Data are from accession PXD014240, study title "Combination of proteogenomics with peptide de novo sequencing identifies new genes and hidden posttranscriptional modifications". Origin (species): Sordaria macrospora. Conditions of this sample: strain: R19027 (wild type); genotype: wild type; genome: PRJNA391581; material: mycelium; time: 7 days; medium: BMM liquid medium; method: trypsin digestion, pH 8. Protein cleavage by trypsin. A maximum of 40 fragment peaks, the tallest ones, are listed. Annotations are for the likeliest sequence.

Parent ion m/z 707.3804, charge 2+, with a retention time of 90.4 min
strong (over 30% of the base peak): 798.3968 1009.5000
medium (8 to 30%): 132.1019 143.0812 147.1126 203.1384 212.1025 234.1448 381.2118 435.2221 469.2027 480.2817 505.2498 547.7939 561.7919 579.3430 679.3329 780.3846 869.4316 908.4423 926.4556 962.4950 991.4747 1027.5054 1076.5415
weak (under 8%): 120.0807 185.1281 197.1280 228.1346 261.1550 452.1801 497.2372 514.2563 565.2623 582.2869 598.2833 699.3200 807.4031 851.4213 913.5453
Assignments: [(132.1019, "y1 +L"), (203.1384, "y2 +A"), (598.2833, "b7"), (699.3200, "b8 +T"), (798.3968, "b9 +V"), (869.4316, "b10 +A"), (926.4556, "b11 +G"), (1027.5054, "b12 +T"), (185.1281, "y2-H2O"), (780.3846, "b9-H2O"), (851.4213, "b10-H2O"), (908.4423, "b11-H2O"), (1009.5000, "b12-H2O"), (228.1346, "a3"), (143.0812, "int AA"), (212.1025, "int PGG"), (497.2372, "int PGGGLD")]
Call: TPGGGLDTVAGTLAAL
Estimated confidence: firm
Next best: none in contention
Chemical formula: C61H104N16O22 | Calculated mass: 1412.7511 Da | Error: -3.4 ppm | Intensity explained: 58% | Bonds covered: 8 of 15 | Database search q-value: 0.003 | Measured neutral mass: 1412.746 Da | Residues whose order the peaks leave open: T1-D7, L13-A14